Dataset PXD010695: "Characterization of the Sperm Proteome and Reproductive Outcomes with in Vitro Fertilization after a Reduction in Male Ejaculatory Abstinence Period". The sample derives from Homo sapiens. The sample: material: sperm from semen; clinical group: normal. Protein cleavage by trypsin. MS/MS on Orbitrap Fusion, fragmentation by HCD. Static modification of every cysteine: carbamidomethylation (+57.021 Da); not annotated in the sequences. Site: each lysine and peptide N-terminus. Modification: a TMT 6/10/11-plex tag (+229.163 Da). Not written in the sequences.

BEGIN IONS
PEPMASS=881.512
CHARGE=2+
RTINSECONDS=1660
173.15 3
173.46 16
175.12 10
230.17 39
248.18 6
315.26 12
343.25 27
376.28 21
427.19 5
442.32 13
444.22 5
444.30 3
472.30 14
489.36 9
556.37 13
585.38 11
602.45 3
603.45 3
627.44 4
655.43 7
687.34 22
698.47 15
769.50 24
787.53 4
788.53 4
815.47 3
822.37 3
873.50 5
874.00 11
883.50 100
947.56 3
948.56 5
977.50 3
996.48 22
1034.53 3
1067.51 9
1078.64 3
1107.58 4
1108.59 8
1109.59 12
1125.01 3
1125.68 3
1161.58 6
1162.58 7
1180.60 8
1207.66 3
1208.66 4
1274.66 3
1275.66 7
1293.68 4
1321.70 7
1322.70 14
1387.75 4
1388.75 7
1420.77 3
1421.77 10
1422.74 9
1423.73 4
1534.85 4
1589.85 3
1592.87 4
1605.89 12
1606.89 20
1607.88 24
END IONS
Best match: LVNVCCGQLLK
Match probability: 0.99
Chemical formula: C71[13C]8H138N18[15N]2O20S2
Calculated mass: 1761.0047 Da
Explained intensity: 24%
Backbone bonds with an ion: 9 of 10
From protein: Adenylate kinase 8 (AK8, Q96MA6)
Precursor neutral mass: 1761.009 Da
Peak annotations: 376.28 [y1] | 489.36 [y2] | 602.45 [y3] | 787.53 [y5] | 947.56 [y6] | 1107.58 [y7] | 343.25 [b1] | 442.32 [b2] | 556.37 [b3] | 655.43 [b4] | 815.47 [b5] | 315.26 [a1] | 627.44 [a4] | 230.17 [cleaved tag]